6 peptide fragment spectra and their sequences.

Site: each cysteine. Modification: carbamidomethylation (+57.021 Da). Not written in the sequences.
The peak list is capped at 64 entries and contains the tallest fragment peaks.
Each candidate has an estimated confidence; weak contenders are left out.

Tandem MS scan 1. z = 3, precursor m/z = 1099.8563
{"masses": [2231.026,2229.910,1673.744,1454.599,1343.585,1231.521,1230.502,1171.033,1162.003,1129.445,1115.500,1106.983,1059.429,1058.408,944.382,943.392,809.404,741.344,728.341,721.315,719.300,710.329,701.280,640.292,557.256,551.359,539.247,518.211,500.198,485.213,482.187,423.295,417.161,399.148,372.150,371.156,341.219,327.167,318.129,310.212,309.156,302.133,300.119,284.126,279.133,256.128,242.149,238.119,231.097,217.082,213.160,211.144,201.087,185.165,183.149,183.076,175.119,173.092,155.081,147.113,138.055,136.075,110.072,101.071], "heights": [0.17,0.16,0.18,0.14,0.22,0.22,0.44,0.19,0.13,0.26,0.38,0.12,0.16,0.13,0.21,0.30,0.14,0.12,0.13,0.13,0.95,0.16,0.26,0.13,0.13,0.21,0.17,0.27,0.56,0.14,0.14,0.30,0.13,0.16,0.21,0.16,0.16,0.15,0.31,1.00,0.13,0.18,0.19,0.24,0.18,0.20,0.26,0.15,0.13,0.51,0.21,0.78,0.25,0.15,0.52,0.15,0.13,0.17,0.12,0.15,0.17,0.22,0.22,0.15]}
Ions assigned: 101.071 imm Q; 110.072 imm H; 136.075 imm Y; 173.092 a2; 183.076 b2-H2O; 183.149 int(PI-CO); 185.165 int(IV-CO); 201.087 b2; 211.144 int(PI); 213.160 int(IV); 217.082 y2-H2O; 231.097 int(TE); 238.119 int(PAS-H2O); 242.149 int(IQ); 256.128 int(PAS); 284.126 b3-H2O; 300.119 int(TDT-H2O); 302.133 b3; 310.212 int(PIV); 318.129 int(TDT); 327.167 int(PASA); 341.219 int(VIQ); 372.150 y3; 399.148 b4-H2O; 417.161 b4; 423.295 int(PIVI); 485.213 int(HPSY); 500.198 b5-H2O; 518.211 b5; 551.359 int(PIVIQ); 557.256 int(PASATE); 701.280 y6-H2O; 710.329 b7-H2O; 719.300 y6; 728.341 b7; 809.404 b8-H2O; 943.392 y8; 1058.408 y9; 1106.983 y21-NH3 2+; 1115.500 y21 2+; 1129.445 y10; 1171.033 y22-NH3 2+; 1230.502 y11; 1343.585 y12; 1454.599 y13-NH3; 1673.744 y15
Peptide matches:
1) EATDTPIVIQPASATETTQLTADSHPSYHTD [90%]

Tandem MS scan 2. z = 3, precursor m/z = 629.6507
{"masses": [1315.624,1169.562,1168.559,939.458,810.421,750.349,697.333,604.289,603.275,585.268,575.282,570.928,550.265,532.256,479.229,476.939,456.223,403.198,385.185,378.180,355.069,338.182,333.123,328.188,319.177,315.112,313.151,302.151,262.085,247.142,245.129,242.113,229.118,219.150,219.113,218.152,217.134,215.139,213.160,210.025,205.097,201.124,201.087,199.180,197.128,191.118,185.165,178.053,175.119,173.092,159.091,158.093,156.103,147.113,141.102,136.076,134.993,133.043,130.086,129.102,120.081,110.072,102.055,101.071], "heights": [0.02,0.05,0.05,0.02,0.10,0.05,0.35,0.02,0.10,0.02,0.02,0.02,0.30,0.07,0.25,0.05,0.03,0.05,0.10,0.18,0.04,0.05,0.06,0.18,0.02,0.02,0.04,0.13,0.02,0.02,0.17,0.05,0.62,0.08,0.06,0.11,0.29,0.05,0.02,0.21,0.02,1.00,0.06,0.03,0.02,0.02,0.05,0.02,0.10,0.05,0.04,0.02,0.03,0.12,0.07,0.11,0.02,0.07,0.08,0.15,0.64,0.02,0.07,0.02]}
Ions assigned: 102.055 imm E; 120.081 imm F; 129.102 y1-H2O; 130.086 y1-NH3; 133.043 imm C(cam); 147.113 y1; 173.092 int(TA); 185.165 int(IV-CO); 191.118 int(FA-CO); 201.087 int(AE); 201.124 a2; 205.097 int(FG); 213.160 int(IV); 217.134 int(FP-CO); 218.152 y2; 219.113 int(FA); 219.150 int(VF-CO); 229.118 b2; 245.129 int(FP); 247.142 int(VF); 262.085 int(TC); 302.151 int(PFG); 315.112 int(ATC-H2O); 328.188 b3; 333.123 int(ATC); 378.180 y3; 403.198 int(PFGT); 479.229 y4; 532.256 y5-H2O; 550.265 y5; 603.275 int(PFGTAE); 697.333 y6; 810.421 y7; 939.458 y8; 1168.559 y11; 1169.562 y11 isotope; 1315.624 y12
Peptide matches:
1) DIVFPFGTAELFATCAK [99%]

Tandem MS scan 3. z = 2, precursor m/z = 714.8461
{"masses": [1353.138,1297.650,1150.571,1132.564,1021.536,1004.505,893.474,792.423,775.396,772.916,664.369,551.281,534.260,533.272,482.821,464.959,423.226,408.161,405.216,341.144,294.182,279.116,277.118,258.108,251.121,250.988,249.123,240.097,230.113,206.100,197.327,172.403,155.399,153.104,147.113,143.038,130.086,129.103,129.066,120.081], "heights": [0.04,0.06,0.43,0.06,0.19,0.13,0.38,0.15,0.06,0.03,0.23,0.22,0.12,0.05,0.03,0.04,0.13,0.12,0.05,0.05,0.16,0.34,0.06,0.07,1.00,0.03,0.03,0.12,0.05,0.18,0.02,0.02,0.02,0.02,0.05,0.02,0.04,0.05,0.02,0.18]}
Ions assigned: 120.081 imm F; 129.103 y1-H2O; 130.086 y1-NH3; 147.113 y1; 230.113 int(QT); 240.097 int(EQ-H2O); 249.123 int(FE-CO); 251.121 a2; 258.108 int(EQ); 277.118 int(FE); 279.116 b2; 294.182 y2; 405.216 y3-H2O; 408.161 b3; 423.226 y3; 533.272 y4-H2O; 534.260 y4-NH3; 551.281 y4; 664.369 y5; 775.396 y6-NH3; 792.423 y6; 893.474 y7; 1004.505 y8-NH3; 1021.536 y8; 1132.564 y9-H2O; 1150.571 y9; 1297.650 y10
Peptide matches:
1) MFEQTQIQEFK [99%]

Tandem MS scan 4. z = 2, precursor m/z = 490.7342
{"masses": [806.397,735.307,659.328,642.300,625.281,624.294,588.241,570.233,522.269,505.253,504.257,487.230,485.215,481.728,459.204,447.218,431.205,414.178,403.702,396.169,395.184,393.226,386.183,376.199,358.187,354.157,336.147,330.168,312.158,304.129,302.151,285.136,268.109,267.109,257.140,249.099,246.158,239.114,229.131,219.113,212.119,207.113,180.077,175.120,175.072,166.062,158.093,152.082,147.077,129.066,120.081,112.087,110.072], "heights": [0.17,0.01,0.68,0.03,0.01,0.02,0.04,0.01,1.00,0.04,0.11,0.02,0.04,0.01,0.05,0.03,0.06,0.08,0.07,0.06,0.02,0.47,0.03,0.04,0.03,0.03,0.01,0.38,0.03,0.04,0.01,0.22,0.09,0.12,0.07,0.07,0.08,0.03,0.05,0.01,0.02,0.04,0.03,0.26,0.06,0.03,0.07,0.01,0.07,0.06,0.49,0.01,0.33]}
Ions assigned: 110.072 imm H; 112.087 imm R-NH3; 120.081 imm F; 147.077 a2; 158.093 y1-NH3; 175.072 b2; 175.120 y1; 219.113 int(FA); 229.131 y2-NH3; 239.114 int(HE-CO); 246.158 y2; 249.099 int(HE-H2O); 257.140 int(FH-CO); 267.109 int(HE); 285.136 int(FH); 304.129 b3-H2O; 330.168 y5 2+; 376.199 y3-NH3; 393.226 y3; 395.184 y6-NH3 2+; 396.169 int(FHE-H2O); 403.702 y6 2+; 414.178 int(FHE); 431.205 a4; 447.218 y7 2+; 459.204 b4; 481.728 precursor-H2O 2+; 485.215 int(HEFA); 504.257 y4-H2O; 522.269 y4; 570.233 b5-H2O; 588.241 b5; 642.300 y5-NH3; 659.328 y5; 735.307 b6; 806.397 y6
Peptide matches:
1) SSFHEFAR [99%]

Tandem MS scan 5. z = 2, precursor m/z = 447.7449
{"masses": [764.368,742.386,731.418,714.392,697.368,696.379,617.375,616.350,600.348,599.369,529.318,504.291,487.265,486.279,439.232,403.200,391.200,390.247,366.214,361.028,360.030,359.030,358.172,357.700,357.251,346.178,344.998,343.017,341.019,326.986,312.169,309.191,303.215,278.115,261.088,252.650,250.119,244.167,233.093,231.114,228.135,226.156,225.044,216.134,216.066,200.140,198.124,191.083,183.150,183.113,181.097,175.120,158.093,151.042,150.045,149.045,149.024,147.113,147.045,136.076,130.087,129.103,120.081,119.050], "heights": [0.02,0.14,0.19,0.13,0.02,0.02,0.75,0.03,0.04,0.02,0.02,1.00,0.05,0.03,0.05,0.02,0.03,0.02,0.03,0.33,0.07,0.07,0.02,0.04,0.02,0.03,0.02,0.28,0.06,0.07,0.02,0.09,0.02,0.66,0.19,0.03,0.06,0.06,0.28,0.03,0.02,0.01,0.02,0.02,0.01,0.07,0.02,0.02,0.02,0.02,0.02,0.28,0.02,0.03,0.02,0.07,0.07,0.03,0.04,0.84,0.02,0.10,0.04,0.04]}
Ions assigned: 136.076 imm Y; 158.093 y1-NH3; 175.120 y1; 198.124 int(SK-H2O); 200.140 int(NL-CO); 216.134 int(SK); 228.135 int(NL); 250.119 a2; 252.650 y5 2+; 261.088 b2-NH3; 278.115 b2; 303.215 y2; 309.191 y6 2+; 357.700 y7-NH3 2+; 366.214 y7 2+; 390.247 y3; 391.200 b3; 439.232 precursor-NH3 2+; 486.279 y5-H2O; 487.265 y5-NH3; 504.291 y5; 599.369 y6-H2O; 600.348 y6-NH3; 617.375 y6; 714.392 y7-NH3; 731.418 y7
Peptide matches:
1) YNLGGSKR [99%]

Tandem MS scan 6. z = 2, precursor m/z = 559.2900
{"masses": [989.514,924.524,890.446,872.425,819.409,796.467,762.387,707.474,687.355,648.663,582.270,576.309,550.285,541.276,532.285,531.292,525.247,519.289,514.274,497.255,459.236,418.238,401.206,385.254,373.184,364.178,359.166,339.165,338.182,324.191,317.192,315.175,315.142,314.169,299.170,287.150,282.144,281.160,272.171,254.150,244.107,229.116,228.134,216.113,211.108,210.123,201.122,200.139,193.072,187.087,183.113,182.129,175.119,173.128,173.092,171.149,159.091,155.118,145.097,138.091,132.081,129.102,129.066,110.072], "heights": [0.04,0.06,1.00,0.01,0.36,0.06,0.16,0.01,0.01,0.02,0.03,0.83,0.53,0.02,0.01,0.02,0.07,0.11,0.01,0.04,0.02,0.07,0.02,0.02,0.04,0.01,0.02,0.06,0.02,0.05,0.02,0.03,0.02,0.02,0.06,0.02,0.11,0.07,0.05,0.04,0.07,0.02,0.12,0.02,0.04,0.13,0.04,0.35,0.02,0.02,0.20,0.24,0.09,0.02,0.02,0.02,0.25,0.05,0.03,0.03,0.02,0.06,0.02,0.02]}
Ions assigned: 129.066 int(AG); 145.097 int(TA-CO); 159.091 imm W; 173.092 int(TA); 175.119 y1; 200.139 a2; 210.123 b2-H2O; 211.108 b2-NH3; 216.113 int(GW-CO); 228.134 b2; 244.107 int(GW); 281.160 b3-H2O; 282.144 b3-NH3; 299.170 b3; 315.142 int(AGW); 317.192 y3; 338.182 b4-H2O; 339.165 b4-NH3; 373.184 y7-NH3 2+; 401.206 y8-H2O 2+; 418.238 y4; 519.289 y5; 525.247 b5-NH3; 550.285 precursor-H2O 2+; 576.309 y6; 582.270 b6-NH3; 762.387 y7; 819.409 y8; 872.425 b9; 890.446 y9; 989.514 y10
Peptide matches:
1) QVAGWGTTAAR [99%]

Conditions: Species sampled: Homo sapiens. Fragmentation = HCD.